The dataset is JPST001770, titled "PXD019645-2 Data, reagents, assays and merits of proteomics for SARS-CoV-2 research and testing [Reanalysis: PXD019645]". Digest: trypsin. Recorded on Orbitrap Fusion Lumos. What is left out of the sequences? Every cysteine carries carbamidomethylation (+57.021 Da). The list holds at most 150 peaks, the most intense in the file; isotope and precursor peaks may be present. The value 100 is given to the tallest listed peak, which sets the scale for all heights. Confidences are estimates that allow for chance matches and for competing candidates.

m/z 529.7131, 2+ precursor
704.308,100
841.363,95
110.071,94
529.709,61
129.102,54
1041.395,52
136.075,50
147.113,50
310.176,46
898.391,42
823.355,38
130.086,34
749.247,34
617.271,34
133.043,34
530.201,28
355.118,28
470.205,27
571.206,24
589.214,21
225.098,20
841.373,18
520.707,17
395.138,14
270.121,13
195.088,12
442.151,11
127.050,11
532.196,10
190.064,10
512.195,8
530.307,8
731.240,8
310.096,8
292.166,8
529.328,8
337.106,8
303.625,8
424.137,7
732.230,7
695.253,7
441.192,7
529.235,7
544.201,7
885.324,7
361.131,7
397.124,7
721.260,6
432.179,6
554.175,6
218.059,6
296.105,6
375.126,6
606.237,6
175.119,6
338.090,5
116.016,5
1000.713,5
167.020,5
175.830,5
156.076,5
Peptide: CGHSFCYK
Est. probability: 99%
PTMs: only the fixed ones
Molecular formula: C45H63N13O13S2
Monoisotopic mass: 1057.4110 Da
Matched intensity: 78%
Backbone bonds with an ion: 7 of 7
Precursor neutral mass: 1057.412 Da
Residues the ladder does not order: none
Matched peaks:
Imm-H	110.071
y1-H2O	129.102
y1-NH3	130.086
a1	133.043
Imm-Y	136.075
y1	147.113
a2	190.064
int. GH	195.088
b2	218.059
int. HS	225.098
y2-H2O	292.166
y2	310.176
b3-H2O	337.106
b3	355.118
b6++	375.126
int. SFC	395.138
b4-H2O	424.137
y7-NH3++	441.192
b4	442.151
y3	470.205
precursor-H2O++	520.707
precursor++	529.709
int. HSFC	532.196
b5-H2O	571.206
b5	589.214
y4	617.271
y5	704.308
b6-H2O	731.240
b6	749.247
y6-H2O	823.355
y6	841.363
y7	898.391